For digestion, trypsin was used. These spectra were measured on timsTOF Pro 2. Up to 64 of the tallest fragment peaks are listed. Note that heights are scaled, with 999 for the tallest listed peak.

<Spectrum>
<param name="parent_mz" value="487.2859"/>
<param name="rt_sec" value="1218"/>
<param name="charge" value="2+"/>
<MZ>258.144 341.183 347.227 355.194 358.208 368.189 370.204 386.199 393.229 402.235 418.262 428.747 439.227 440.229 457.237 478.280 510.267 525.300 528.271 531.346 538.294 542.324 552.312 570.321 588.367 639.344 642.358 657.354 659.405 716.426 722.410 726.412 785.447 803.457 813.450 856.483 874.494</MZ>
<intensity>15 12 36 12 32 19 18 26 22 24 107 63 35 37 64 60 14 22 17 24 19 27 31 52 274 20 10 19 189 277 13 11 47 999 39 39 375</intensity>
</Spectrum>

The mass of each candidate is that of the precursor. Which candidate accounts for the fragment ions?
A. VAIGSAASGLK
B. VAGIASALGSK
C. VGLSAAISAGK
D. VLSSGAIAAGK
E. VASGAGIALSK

VASGAGIALSK, candidate E. Ion types: b and y; matched: 5 for A, 4 for B, 1 for C, 1 for D and 11 for E.

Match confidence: 0.99
Assignments: 258.144 b3 | 347.227 y3 | 358.208 a5 | 368.189 b5-H2O | 386.199 b5 | 393.229 y9-H2O++ | 402.235 y9++ | 418.262 y4 | 428.747 y10-H2O++ | 478.280 p-H2O++ | 531.346 y5 | 538.294 b7-H2O | 588.367 y6 | 659.405 y7 | 716.426 y8 | 722.410 b9-H2O | 785.447 y9-H2O | 803.457 y9 | 856.483 y10-H2O | 874.494 y10